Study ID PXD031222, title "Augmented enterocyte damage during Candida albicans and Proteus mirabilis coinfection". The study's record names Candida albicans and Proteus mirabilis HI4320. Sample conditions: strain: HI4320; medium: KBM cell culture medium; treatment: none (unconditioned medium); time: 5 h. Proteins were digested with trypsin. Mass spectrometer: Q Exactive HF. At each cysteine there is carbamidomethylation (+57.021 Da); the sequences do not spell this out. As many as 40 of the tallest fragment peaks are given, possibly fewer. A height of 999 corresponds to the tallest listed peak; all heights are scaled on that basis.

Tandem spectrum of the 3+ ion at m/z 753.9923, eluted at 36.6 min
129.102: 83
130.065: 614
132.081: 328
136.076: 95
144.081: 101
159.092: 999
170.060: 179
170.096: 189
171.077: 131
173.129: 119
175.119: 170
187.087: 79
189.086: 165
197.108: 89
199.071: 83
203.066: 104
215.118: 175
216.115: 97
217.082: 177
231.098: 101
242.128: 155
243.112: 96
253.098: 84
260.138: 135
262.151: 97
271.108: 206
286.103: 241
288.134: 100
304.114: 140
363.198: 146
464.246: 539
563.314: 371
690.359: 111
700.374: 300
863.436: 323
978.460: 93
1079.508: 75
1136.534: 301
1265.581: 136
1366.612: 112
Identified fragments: 175.12: y1 +R; 262.15: y2 +S; 363.20: y3 +T; 464.25: y4 +T; 563.31: y5 +V; 700.37: y6 +H; 863.44: y7 +Y; 978.46: y8 +D; 1079.51: y9 +T; 1136.53: y10 +G; 1265.58: y11 +E; 1366.61: y12 +T; 288.13: b2 +WT; 260.14: a2; 171.08: TS-H2O internal; 189.09: TS internal; 199.07: DT-H2O internal; 203.07: SD internal; 217.08: DT internal; 231.10: ET internal; 286.10: TSD-H2O internal; 304.11: TSD internal; 136.08: immonium Y; 159.09: immonium W
Sequences that fit:
* WTSDTSSETEGTDYHVTTSR | 99%
Modifications: none
Molecular formula: C93H138N26O40
Calculated mass: 2258.9564 Da
Bonds covered: 13 of 19
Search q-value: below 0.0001
Neutral mass: 2258.955 Da
Order taken from the database: W1-T2, S3-E8